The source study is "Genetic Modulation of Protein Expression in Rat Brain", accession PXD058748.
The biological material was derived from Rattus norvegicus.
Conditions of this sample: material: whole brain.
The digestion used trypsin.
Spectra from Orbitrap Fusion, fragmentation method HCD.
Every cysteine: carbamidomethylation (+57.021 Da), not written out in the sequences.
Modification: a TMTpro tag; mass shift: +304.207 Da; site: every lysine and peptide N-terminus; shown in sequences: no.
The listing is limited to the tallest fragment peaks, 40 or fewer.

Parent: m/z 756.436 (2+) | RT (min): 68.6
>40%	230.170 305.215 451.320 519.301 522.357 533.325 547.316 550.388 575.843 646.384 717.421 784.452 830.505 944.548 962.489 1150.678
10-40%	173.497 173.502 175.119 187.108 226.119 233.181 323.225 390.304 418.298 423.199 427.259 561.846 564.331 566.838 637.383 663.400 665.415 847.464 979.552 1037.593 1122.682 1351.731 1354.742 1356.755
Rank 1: LDWQDVK, probability 99%
Mods: only the fixed ones
Calculated monoisotopic mass: 1510.8641 Da
Intensity explained: 32%
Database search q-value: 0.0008
Taxon: Rattus norvegicus
Stretches of unproven order: W3-Q4
Peak annotations:
- y1, 451.320
- y2, 550.388
- y3, 665.415
- y5, 979.552
- b1, 418.298
- b2, 533.325
- b4, 847.464
- b5, 962.489
- a1, 390.304
- whole tag, 305.215